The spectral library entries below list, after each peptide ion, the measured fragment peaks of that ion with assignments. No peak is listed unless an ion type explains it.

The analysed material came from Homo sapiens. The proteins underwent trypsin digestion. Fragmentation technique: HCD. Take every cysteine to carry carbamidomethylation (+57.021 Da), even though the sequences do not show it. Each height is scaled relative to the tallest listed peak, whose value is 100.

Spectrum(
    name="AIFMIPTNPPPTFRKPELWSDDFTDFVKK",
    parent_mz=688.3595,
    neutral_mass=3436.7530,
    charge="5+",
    MZ=np.array([120.081, 129.102, 147.113, 157.134, 159.091, 171.113, 181.097, 185.129, 199.108, 216.098, 251.121, 275.208, 279.116, 295.140, 313.151, 332.197, 392.200, 435.241, 442.747, 463.237, 521.344, 576.318, 601.290, 636.370, 737.420, 786.073, 818.424, 850.772, 851.106, 884.485, 888.788, 922.477, 954.828, 999.510, 1114.538, 1178.601, 1201.569, 1227.137, 1275.664]),
    ab=np.array([63.3, 21.8, 8.9, 100.0, 7.0, 12.9, 10.3, 42.5, 17.9, 4.9, 45.2, 10.1, 60.1, 22.5, 23.0, 42.3, 10.4, 4.5, 5.3, 21.1, 8.4, 7.2, 4.4, 7.5, 11.8, 8.3, 24.0, 43.5, 78.7, 8.9, 13.2, 6.5, 22.4, 8.5, 8.4, 7.6, 11.0, 13.4, 14.7]),
    label=["imm. F", "y1-H2O", "y1", "a2", "imm. W", "PT-CO internal", "PT-H2O internal", "b2", "PT internal", "TN internal", "FM-CO internal", "y2", "FM internal", "PTN-H2O internal", "PTN internal", "b3", "IFM internal", "a4", "y7++", "b4", "y4", "b5", "y10++", "y5", "y6", "y19+++", "y20+++", "y21+++", "y21+++ 13C", "y7", "y22+++", "y23+++", "y24+++", "y8", "y9", "y19++", "y10", "y20++", "y21++"]
)
Estimated probability: 0.99